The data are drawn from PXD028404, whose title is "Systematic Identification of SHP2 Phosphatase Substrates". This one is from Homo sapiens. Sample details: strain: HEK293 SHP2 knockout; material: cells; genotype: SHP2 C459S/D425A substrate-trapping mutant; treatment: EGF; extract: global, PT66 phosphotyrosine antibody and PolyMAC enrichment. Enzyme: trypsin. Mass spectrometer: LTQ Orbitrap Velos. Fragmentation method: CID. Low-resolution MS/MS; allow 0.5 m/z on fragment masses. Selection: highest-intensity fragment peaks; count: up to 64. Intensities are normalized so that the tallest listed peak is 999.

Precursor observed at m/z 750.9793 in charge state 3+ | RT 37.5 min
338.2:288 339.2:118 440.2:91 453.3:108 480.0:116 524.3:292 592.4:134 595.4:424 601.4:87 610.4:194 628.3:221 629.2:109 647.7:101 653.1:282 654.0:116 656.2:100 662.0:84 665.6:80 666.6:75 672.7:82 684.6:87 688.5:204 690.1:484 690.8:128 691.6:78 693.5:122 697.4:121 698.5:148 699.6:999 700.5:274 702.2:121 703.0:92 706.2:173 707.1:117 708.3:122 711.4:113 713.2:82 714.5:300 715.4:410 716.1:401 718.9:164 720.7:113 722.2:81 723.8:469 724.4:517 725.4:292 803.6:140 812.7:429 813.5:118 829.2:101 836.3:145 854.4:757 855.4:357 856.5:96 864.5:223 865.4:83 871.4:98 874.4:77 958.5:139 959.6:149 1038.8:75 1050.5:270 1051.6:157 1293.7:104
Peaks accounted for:
m/z 699.6: y(11)^2
m/z 854.4: b(9)
m/z 724.4: y(6)
m/z 812.7: y(13)^2
m/z 595.4: y(5)
m/z 855.4: b(9) 13C
m/z 524.3: y(4)
m/z 338.2: y(2)
m/z 1050.5: b(11)
m/z 864.5: b(16)^2
m/z 628.3: b(7)
m/z 610.4: b(7)-18
m/z 1051.6: b(11) 13C
m/z 958.5: y(8)
m/z 697.4: a(8)
m/z 629.2: b(7) 13C
m/z 453.3: y(3)
m/z 1293.7: b(12)
m/z 871.4: y(7)
m/z 601.4: y(9)^2
m/z 1038.8: b(19)^2
Plausible peptides:
1. GPVSGTEPEPVY(+79.97)SM(+15.99)EAADYR (prob. 95%)
Mods: phosphorylation on Y12 and oxidation on M14
Error: -1.2 ppm
Explained intensity: 46%
Backbone bonds with an ion: 11 of 19
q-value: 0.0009
Protein match: Src substrate cortactin (CTTN, Q14247)
Species: Homo sapiens
Neutral mass: 2249.916 Da
Residues whose order the peaks leave open: G1-E7, P8-E9, P10-V11